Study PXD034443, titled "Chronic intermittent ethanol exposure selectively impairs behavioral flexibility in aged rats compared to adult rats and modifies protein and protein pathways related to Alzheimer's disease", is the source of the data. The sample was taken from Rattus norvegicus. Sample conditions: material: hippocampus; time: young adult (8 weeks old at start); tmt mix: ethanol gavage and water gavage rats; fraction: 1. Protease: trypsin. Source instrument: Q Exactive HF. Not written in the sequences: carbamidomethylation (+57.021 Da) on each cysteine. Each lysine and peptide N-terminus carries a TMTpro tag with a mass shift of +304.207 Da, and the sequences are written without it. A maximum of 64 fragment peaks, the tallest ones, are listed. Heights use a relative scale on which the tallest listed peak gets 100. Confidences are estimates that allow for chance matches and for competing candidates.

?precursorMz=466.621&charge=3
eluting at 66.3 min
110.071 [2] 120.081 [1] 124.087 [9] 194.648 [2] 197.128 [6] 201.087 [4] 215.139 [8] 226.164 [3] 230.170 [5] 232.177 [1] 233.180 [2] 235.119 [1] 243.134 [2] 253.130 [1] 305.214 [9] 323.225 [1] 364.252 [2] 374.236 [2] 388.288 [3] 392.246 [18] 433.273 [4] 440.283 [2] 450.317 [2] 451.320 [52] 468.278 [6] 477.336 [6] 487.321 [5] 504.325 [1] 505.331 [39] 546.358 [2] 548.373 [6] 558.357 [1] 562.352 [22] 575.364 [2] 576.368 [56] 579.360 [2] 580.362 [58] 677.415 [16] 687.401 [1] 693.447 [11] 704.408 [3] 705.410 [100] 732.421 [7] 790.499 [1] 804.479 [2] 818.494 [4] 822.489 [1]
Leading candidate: SLAEIEK
Posterior probability: 0.65
Alternatives: SLAELEK [0.30]
Precursor neutral mass: 1396.841 Da
Explained peaks (best match):
mz,ion
451.320,y1
226.164,y1++
580.362,y2
693.447,y3
822.489,y4
392.246,b1
505.331,b2
576.368,b3
705.410,b4
818.494,b5
562.352,y2-H2O
804.479,y4-H2O
487.321,b2-H2O
558.357,b3-H2O
687.401,b4-H2O
364.252,a1
477.336,a2
548.373,a3
677.415,a4
790.499,a5
201.087,internal AE
215.139,internal EI-CO
243.134,internal EI
305.214,cleaved tag